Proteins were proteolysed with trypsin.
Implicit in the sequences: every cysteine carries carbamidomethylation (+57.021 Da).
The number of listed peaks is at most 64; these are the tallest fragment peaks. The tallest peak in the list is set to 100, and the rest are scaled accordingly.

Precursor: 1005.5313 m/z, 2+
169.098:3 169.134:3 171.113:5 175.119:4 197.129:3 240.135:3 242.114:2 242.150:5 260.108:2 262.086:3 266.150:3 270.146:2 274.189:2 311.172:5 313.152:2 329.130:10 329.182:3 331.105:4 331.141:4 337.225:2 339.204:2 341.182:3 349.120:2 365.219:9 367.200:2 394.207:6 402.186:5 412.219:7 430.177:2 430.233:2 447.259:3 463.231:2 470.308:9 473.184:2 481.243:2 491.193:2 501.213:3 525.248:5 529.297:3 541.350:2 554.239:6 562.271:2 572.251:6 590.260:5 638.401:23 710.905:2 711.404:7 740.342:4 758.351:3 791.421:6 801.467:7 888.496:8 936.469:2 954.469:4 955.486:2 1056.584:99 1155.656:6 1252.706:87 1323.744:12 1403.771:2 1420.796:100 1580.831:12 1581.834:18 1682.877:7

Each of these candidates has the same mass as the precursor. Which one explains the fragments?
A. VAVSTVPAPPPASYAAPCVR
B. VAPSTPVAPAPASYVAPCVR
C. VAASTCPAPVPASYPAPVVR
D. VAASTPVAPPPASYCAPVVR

C: VAASTCPAPVPASYPAPVVR. Compare the matched b and y ions: 3 for A, 3 for B, 21 for C and 9 for D.

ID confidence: 99%
Peak labels:
- y14, 1420.796
- y10, 1056.584
- y12, 1252.706
- y6, 638.401
- y15 13C, 1581.834
- y15, 1580.831
- y13, 1323.744
- internal CPA, 329.130
- internal PAPV, 365.219
- y4, 470.308
- y8, 888.496
- b5-H2O, 412.219
- y7, 801.467
- y11, 1155.656
- b6-H2O, 572.251
- b4-H2O, 311.172
- b2, 171.113
- b3, 242.150
- b6, 590.260
- y1, 175.119
- internal STC-H2O, 331.105
- b10, 954.469
- b8-H2O, 740.342
- b8, 758.351
- internal PA, 169.098
- internal PV, 197.129
- internal TC, 262.086
- internal PV-CO, 169.134
- internal PAP, 266.150
- b4, 329.182
- b10-H2O, 936.469
- y14-NH3, 1403.771
- internal TCPA, 430.177
- y14++, 710.905
- internal STC, 349.120
- y2, 274.189
- b5, 430.233
- y5, 541.350